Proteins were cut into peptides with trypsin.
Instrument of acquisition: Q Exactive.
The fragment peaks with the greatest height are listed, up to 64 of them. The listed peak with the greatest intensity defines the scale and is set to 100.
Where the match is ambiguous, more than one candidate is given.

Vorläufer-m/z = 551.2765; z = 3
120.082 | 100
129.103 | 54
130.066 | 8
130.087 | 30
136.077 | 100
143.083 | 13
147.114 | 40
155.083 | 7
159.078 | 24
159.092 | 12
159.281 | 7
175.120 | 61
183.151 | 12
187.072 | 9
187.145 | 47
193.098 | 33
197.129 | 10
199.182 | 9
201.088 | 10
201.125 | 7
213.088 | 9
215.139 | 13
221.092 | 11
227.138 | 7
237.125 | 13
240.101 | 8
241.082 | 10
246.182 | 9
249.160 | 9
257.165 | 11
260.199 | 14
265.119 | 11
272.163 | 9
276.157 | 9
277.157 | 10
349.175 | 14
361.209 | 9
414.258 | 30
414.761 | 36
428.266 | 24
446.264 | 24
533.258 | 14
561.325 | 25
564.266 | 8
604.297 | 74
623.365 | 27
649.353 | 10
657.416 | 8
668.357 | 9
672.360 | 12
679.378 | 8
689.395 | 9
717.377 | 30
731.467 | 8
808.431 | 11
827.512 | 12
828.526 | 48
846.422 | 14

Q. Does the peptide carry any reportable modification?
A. None to report.

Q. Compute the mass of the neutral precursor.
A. Subtract 1.00728 from the m/z and multiply the result by 3: 1650.808 Da.

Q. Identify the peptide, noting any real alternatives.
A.
  TLGYELEEIAEQEK (confidence 0.99)

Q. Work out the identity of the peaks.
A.
y1-H2O: 129.103
y2-NH3++: 130.066
y1-NH3: 130.087
Imm-Y: 136.077
y1: 147.114
a2: 187.145
b2-H2O: 197.129
b2: 215.139
b3: 272.163
y2: 276.157
y4: 533.258
b5: 564.266
y5: 604.297
y6: 717.377
y7: 846.422

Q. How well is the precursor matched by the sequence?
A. Referenced to the computed m/z of 551.2736, the error is +5.3 ppm.